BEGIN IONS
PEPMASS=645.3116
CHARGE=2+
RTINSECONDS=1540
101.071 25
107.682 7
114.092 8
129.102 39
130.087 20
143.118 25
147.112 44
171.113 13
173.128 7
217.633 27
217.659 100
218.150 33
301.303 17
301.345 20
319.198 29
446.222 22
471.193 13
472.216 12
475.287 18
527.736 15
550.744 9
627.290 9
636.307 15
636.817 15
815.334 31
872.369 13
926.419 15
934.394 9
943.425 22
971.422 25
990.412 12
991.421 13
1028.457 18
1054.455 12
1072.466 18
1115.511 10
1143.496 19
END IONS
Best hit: LPCRDDDGVTAK
Assignment confidence: probable, 90%
Mods: none
Molecular formula: C52H88N16O20S
Mass error: +0.4 ppm
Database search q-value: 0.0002
Protein's organism: Mus musculus
Observed mass: 1288.609 Da
Residues the ladder does not order: L1-D7, G8-V9
Peaks accounted for: y1 at 147.112; y2 at 218.150; y3 at 319.198; y5 at 475.287; b7 at 815.334; b9 at 971.422; b10 at 1072.466; b11 at 1143.496; y1-H2O at 129.102; y1-NH3 at 130.087; b10-H2O at 1054.455; b10-H2O²⁺ at 527.736; a9 at 943.425; a11 at 1115.511; precursor-H2O²⁺ at 636.307

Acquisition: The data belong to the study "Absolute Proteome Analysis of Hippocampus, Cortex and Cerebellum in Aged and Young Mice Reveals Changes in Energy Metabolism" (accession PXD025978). The material is from Mus musculus. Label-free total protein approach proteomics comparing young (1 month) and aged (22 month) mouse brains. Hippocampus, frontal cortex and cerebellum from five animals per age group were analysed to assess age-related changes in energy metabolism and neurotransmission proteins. The sample: strain: C57BL/10J; extract: SDS lysate, MED FASP LysC and trypsin digest. The peptides come from proteins digested with trypsin. Setup: Q Exactive HF, HCD.